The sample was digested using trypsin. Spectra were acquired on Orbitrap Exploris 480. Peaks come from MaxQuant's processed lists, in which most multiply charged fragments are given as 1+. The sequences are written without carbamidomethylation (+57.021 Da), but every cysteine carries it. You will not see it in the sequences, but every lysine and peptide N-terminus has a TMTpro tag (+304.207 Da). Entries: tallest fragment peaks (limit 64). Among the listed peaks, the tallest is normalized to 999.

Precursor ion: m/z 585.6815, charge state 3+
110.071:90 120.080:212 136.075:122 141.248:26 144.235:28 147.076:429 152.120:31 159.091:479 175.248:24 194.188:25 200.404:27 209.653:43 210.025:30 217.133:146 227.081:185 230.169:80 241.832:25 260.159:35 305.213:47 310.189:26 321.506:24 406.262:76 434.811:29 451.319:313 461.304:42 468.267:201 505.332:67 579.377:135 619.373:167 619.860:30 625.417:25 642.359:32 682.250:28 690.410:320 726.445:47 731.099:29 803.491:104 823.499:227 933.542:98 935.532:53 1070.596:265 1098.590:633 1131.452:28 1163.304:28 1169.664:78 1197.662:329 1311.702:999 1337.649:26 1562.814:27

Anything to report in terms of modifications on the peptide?
No modifications to list.

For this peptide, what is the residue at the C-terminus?
K, that is, lysine.

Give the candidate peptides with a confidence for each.
TVNALEPFQK (prob. 99%)

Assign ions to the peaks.
690.410 → b(4)
451.319 → y(1)
823.499 → y(4)
120.080 → F immonium
619.373 → b(3)
579.377 → y(2)
803.491 → b(5)
406.262 → b(1)
505.332 → b(2)
726.445 → y(3)
305.213 → cleaved tag

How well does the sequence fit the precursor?
Taking 585.6814 as the calculated m/z, the error equals +0.2 ppm.

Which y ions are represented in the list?
y1, y2, y3 and y4.

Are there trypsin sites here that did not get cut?
No missed cleavages.

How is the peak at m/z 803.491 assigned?
The peak at m/z 803.491 is b(5): the first 5 residues (TVNAL), charge 1+.